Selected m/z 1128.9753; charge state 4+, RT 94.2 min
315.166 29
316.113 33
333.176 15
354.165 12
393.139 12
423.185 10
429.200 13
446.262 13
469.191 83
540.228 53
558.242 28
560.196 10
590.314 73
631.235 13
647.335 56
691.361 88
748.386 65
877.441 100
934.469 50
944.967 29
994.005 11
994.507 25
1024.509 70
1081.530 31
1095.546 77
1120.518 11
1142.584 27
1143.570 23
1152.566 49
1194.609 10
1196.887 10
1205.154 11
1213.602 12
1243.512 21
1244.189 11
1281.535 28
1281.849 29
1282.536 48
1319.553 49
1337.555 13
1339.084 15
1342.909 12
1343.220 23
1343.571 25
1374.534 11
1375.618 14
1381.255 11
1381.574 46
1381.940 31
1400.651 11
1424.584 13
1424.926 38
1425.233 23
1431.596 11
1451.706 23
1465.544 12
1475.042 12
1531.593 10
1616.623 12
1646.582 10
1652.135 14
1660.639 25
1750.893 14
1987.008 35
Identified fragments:
333.176: y(3)+
446.262: y(4)+
590.314: y(6)+
691.361: y(7)+
877.441: y(8)+
1024.509: y(9)+
1095.546: y(10)+
1194.609: y(11)+
1451.706: y(13)+
1750.893: y(16)+
1987.008: y(18)+
994.005: y(18)++
1339.084: y(24)++
1281.535: y(34)+++
1342.909: y(36)+++
1381.255: y(37)+++
558.242: b(5)+
1531.593: b(27)++
315.166: y(3)-H2O+
354.165: b(3)-H2O+
469.191: b(4)-H2O+
540.228: b(5)-H2O+
1646.582: b(14)-H2O+
1465.544: b(26)-NH3++
316.113: int EDA
429.200: int LEDA
994.507: y(18)++ iso1
Assignment: ELEDALDDC[Carbamidomethyl]DRGC[Carbamidomethyl]DTADC[Carbamidomethyl]NDDAVHALDE[Carbamidomethyl]AVAFWTGSLEGK
Assignment confidence: unlikely
Other possibilities: ELEDALDDC[Carbamidomethyl]DRGC[Carbamidomethyl]DTADC[Carbamidomethyl]NDDAVH[Carbamidomethyl]ALDEAVAFWTGSLEGK, unlikely
The doubt is over which residue is modified.
Measured neutral mass: 4511.872 Da

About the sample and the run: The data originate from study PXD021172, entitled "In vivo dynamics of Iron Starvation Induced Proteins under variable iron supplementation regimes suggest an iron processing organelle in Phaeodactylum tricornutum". Species: Phaeodactylum tricornutum. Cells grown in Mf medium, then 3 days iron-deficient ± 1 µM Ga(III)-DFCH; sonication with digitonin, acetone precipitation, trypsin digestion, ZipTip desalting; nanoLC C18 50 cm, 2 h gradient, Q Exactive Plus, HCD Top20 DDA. Sample details: material: cells. Digested with trypsin. Instrument | Q Exactive Plus.